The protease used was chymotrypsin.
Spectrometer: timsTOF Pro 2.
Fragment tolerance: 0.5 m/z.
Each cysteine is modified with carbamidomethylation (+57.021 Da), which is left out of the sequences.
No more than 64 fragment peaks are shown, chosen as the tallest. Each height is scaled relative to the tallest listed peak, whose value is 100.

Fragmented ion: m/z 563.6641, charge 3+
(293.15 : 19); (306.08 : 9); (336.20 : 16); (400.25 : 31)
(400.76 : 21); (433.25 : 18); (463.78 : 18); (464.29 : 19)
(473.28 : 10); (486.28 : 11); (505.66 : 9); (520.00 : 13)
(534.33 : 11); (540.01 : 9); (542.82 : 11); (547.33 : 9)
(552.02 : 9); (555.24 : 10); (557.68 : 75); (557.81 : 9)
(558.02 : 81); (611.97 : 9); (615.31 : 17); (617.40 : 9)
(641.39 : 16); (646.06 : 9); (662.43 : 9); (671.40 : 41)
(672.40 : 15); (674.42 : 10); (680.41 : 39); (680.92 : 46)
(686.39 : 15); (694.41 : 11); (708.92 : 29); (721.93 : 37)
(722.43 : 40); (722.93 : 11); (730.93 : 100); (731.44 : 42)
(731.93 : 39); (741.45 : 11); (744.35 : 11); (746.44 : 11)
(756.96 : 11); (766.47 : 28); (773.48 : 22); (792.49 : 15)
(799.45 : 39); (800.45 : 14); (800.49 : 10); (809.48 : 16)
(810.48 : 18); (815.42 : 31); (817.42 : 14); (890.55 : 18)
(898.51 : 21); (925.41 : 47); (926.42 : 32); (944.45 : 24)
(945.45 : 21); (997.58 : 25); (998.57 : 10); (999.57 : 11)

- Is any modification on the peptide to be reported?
  None.

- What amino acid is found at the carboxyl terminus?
  L/I = leucine or isoleucine.

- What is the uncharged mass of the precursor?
  1687.970 Da, which is the difference m/z − 1.00728 multiplied by 3.

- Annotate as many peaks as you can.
  890.55 → y8+
809.48 → y15++
473.28 → b5+
671.40 → b7+
336.20 → b7++
799.45 → b8+
400.25 → b8++
898.51 → b9+
997.58 → b10+
611.97 → b12++
680.41 → b13++
674.42 → y6-H2O+
773.48 → y7-H2O+
730.93 → b14++ or y13++
558.02 → parent-H2O+++
672.40 → b7+ isotope
800.45 → b8+ isotope
998.57 → b10+ isotope

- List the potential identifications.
  ASASRVVQVVKPHTPL
ID confidence: secure, 98%

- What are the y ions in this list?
  y8 and y15.

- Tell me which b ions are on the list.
  b5, b7, b8, b9, b10, b12 and b13.